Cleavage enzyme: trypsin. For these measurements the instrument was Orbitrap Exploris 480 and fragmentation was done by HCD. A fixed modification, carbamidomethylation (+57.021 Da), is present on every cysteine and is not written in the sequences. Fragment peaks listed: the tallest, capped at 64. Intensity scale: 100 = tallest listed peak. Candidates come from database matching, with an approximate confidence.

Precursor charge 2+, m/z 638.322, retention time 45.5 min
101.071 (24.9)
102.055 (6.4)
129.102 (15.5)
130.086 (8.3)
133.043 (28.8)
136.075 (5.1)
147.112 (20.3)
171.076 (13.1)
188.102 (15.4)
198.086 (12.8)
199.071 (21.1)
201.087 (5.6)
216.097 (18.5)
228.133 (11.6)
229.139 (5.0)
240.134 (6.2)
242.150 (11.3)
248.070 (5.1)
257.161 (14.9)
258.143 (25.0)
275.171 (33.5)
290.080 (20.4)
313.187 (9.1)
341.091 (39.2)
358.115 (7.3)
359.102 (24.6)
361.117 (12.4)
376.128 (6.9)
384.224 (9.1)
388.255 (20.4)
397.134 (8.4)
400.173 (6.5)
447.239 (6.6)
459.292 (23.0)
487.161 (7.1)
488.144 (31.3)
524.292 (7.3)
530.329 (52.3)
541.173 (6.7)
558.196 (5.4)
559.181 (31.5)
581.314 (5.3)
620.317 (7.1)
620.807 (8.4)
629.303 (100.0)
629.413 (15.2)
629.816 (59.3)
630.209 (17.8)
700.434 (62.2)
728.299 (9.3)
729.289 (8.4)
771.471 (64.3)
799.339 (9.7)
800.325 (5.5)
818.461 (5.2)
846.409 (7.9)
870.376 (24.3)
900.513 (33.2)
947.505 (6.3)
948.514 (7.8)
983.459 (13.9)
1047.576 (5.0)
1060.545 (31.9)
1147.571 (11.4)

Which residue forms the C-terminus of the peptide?
It is lysine (K).

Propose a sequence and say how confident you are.
QSCEAAVAAIQK [0.99]

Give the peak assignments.
y1 = 147.112 | y2 = 275.171 | y3 = 388.255 | y4 = 459.292 | y5 = 530.329 | y7 = 700.434 | y8 = 771.471 | y9 = 900.513 | y10 = 1060.545 | y11 = 1147.571 | b2 = 216.097 | b3 = 376.128 | y1-H2O = 129.102 | y1-NH3 = 130.086 | y2-H2O = 257.161 | y2-NH3 = 258.143 | b2-H2O = 198.086 | b2-NH3 = 199.071 | b3-H2O = 358.115 | b3-NH3 = 359.102 | b4-H2O = 487.161 | b4-NH3 = 488.144 | b5-H2O = 558.196 | b5-NH3 = 559.181 | b7-H2O = 728.299 | b7-NH3 = 729.289 | b8-H2O = 799.339 | b8-NH3 = 800.325 | b9-H2O = 870.376 | b10-H2O = 983.459 | a1 = 101.071 | a2 = 188.102 | int(EA) = 201.087 | int(IQ) = 242.150 | int(SC) = 248.070 | int(CE) = 290.080 | int(AIQ) = 313.187 | int(CEA) = 361.117 | int(AAIQ) = 384.224 | Imm-E = 102.055 | Imm-C(cam) = 133.043

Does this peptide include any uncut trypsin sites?
No site was missed.